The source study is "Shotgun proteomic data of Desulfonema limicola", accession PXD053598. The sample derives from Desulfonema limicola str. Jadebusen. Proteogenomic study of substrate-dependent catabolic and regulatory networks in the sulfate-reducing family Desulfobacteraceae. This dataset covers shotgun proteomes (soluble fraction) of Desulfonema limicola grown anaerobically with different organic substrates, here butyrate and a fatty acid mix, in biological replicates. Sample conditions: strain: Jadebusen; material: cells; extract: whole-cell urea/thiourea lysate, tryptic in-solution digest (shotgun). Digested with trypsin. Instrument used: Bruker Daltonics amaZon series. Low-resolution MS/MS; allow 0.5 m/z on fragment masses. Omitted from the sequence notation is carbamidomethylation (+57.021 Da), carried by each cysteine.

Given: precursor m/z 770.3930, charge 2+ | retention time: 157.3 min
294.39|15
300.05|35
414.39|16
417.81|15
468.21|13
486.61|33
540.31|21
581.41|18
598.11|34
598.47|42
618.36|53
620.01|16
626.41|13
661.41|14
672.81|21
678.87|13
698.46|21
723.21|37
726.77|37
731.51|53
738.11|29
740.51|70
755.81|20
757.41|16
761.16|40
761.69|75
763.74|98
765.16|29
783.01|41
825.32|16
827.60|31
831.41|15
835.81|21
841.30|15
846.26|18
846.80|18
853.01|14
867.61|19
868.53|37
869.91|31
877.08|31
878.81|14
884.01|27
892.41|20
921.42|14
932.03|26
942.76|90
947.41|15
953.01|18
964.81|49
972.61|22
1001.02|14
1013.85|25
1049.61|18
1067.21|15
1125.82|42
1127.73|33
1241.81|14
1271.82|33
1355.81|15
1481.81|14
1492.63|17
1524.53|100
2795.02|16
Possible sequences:
- SPDINAPFSAFVFK (99%)
Elemental formula: C74H106N16O20; Monoisotopic mass: 1538.7769 Da; Explained intensity: 26%; Backbone bonds with an ion: 9 of 13; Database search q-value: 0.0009; Source protein: Elongation factor G (fusA2, A0A975GGN0); Residues: 298-311; Order not fixed by the main ion series: P7-F8, S9-A10, F11-V12, F13-K14
Peak annotations:
942.76,y8
761.69,precursor-H2O++
598.47,b6
726.77,y13++
300.05,b3
1127.73,y10
1013.85,y9
972.61,a10
540.31,y4
698.46,y6
581.41,b6-NH3
414.39,y7-H2O++
825.32,b8-NH3
294.39,y2
1355.81,y12